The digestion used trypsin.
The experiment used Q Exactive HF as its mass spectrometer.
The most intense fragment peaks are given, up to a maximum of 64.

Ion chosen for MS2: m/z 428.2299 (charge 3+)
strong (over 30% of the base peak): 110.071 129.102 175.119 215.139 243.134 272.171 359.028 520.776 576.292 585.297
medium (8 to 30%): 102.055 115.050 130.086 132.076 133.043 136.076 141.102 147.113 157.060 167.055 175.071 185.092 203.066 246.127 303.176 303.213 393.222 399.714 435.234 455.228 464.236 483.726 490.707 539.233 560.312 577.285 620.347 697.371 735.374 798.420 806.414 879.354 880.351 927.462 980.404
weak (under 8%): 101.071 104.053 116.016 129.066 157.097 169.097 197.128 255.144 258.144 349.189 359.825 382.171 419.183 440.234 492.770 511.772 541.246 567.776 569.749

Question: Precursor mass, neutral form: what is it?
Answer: The neutral mass is 1281.668 Da, from (m/z − 1.00728) × 3.

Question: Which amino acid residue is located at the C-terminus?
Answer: Lysine [K].

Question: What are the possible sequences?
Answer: IEIETHRQEK (confidence 0.99)

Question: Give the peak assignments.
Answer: y1-H2O = 129.102 | a2 = 215.139 | y8²⁺ = 520.776 | imm H = 110.071 | y9²⁺ = 585.297 | b2 = 243.134 | y9-H2O²⁺ = 576.292 | y6 = 798.420 | y7²⁺ = 464.236 | y7 = 927.462 | y6²⁺ = 399.714 | imm E = 102.055 | y1 = 147.113 | y1-NH3 = 130.086 | y5 = 697.371 | y4 = 560.312 | y7-H2O²⁺ = 455.228 | y2-H2O = 258.144 | y5²⁺ = 349.189 | b7²⁺ = 440.234 | imm Q = 101.071 | y8-H2O²⁺ = 511.772

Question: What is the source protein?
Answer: Major antigen-like (LOC116302485, A0A6P8ILG1, Actinia tenebrosa), residues 2006 to 2015.

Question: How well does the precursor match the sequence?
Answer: Theoretical m/z = 428.2298, thus error = +0.1 ppm.

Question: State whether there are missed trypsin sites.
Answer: 1 in total, after R7.

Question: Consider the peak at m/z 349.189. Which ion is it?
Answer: It is y5²⁺ at m/z 349.189: the last 5 residues (HRQEK), charge 2+.